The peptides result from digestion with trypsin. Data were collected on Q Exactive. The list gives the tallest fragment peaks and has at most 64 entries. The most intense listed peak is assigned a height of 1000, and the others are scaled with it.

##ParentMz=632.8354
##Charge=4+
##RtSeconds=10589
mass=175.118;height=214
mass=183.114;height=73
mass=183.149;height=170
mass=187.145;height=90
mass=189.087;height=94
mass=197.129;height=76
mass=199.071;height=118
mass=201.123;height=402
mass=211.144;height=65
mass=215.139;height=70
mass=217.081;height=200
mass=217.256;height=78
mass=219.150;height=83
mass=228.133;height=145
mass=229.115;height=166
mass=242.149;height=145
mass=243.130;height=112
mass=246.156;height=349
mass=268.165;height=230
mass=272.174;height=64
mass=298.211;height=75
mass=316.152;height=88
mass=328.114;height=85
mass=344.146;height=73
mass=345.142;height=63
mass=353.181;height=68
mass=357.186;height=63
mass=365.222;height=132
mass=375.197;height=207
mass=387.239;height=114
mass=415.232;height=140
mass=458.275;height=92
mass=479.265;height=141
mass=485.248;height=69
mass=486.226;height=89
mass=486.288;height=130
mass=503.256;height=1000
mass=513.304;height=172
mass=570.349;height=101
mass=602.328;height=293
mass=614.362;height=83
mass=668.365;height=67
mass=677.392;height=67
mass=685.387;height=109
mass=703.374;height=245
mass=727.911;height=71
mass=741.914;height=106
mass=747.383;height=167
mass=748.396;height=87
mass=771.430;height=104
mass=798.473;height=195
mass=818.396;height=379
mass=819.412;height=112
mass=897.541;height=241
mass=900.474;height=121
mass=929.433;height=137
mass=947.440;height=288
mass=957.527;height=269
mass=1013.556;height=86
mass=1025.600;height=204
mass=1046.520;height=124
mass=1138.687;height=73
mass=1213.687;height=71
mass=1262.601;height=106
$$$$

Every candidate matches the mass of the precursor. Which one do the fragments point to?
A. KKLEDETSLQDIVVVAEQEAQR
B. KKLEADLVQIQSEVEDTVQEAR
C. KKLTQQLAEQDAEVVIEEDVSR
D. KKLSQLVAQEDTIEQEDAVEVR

B - KKLEADLVQIQSEVEDTVQEAR. Matched b and y ions: 4 for A, 19 for B, 1 for C and 2 for D.

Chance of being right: 0.99
Peak labels: y1 175.118, y2 246.156, y3 375.197, y4 503.256, y5 602.328, y6 703.374, y7 818.396, y8 947.440, y9 1046.520, y11 1262.601, b6 685.387, b7 798.473, b8 897.541, b9 1025.600, b9 2+ 513.304, b10 1138.687, b12 2+ 677.392, b13 2+ 741.914, b18 2+ 1013.556, y3-H2O 357.186, y4-H2O 485.248, y4-NH3 486.226, y4-H2O 2+ 243.130, y8-H2O 929.433, b6-NH3 668.365, int. TV-H2O 183.114, int. SE-CO 189.087, int. SE-H2O 199.071, int. TV 201.123, int. SE 217.081, int. VQ 228.133, int. QI 242.149, int. SEV 316.152, int. VED 344.146, int. QSE 345.142